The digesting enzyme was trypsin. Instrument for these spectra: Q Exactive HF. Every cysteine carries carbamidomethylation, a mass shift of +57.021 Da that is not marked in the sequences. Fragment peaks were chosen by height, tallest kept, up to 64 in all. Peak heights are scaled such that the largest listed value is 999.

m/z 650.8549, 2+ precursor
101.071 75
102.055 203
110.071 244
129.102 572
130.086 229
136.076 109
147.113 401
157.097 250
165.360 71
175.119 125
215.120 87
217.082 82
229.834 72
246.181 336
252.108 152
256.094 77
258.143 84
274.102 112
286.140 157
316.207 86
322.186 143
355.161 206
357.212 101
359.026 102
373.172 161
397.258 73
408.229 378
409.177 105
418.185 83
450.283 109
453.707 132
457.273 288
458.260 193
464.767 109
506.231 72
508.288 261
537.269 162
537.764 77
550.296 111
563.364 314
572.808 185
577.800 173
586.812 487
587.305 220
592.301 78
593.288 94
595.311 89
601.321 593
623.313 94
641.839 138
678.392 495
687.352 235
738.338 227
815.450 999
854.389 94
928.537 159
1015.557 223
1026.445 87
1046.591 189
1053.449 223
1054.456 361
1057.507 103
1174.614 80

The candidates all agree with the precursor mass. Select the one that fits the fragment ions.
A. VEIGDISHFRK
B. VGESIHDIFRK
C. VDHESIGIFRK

Option B.

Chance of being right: 0.99
Fragment ions:
* 102.055 = imm E
* 110.071 = imm H
* 129.102 = a2
* 130.086 = y1-NH3
* 147.113 = y1
* 157.097 = b2
* 217.082 = int. ES
* 256.094 = int. GES-H2O
* 258.143 = a3
* 274.102 = int. GES
* 286.140 = b3
* 355.161 = b4-H2O
* 373.172 = b4
* 408.229 = y6^2
* 450.283 = y3
* 464.767 = y7^2
* 508.288 = y8^2
* 563.364 = y4
* 572.808 = y9^2
* 577.800 = b10^2
* 601.321 = y10^2
* 623.313 = b6
* 641.839 = precursor-H2O^2
* 678.392 = y5
* 738.338 = b7
* 815.450 = y6
* 928.537 = y7
* 1015.557 = y8